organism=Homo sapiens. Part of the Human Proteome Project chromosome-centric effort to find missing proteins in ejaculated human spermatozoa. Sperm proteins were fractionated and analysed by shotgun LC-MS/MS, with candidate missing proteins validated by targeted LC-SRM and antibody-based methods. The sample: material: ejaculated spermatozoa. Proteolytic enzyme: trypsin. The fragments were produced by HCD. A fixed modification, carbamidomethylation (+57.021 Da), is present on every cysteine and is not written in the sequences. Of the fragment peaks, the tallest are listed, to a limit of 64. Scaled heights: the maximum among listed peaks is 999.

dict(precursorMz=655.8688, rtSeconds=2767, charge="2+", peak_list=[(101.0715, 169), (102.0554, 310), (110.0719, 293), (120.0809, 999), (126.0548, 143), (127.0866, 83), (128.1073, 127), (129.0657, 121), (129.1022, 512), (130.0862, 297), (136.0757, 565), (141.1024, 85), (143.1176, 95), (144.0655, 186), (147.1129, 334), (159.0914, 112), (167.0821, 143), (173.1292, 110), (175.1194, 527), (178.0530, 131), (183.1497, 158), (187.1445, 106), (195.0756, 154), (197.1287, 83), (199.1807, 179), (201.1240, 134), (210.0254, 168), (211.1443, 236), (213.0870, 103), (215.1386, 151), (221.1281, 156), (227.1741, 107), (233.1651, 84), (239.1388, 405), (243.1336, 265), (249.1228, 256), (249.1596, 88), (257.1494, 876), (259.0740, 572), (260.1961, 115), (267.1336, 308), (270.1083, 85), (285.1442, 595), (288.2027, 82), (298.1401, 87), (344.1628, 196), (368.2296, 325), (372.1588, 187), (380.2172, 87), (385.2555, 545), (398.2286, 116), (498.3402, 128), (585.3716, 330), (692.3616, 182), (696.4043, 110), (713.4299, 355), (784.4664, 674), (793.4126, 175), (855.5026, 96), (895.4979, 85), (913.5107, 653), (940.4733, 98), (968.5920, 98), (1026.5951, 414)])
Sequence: [+42.0106]-ELLEAQSIPLR
Estimated confidence: 99%
Modifications: acetylation on the N-terminus
Matched intensity: 52%
Bond coverage: 9 of 10
Protein match: Adenylate kinase 7 (AK7, Q96M32)
Order not fixed by the main ion series: E1-L2
Peak assignments: 101.07 = imm Q, 102.06 = imm E, 144.07 = a1, 173.13 = internal-SI-CO, 175.12 = y1, 183.15 = internal-IP-CO, 199.18 = internal-LL-CO, 201.12 = internal-SI, 211.14 = internal-IP, 215.14 = internal-LE-CO, 227.17 = internal-LL, 243.13 = internal-LE, 257.15 = a2, 267.13 = b2-H2O, 285.14 = b2, 288.20 = y2, 368.23 = y3-NH3, 380.22 = b3-H2O, 385.26 = y3, 398.23 = b3, 498.34 = y4, 585.37 = y5, 696.40 = y6-NH3, 713.43 = y6, 784.47 = y7, 895.50 = y8-H2O, 913.51 = y8, 1026.60 = y9